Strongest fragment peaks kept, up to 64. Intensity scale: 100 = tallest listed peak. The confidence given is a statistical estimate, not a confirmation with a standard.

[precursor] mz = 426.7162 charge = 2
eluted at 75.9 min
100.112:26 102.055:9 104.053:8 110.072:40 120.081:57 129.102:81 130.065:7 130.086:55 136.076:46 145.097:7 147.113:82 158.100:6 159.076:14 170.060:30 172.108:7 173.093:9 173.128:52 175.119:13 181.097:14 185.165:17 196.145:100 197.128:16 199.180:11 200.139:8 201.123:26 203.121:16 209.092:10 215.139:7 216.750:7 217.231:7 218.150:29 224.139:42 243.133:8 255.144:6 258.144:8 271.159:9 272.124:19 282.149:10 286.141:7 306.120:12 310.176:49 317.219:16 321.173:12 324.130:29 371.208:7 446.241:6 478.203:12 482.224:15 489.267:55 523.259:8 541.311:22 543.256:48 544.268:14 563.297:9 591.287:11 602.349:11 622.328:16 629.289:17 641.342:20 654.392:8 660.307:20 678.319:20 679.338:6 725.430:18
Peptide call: none found

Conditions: Sample origin: Homo sapiens. Recorded for this sample: material: brain tissue; clinical group: idiopathic Parkinson's disease. Digestion enzyme: trypsin. Precursors were fragmented using HCD; instrument: Q Exactive HF.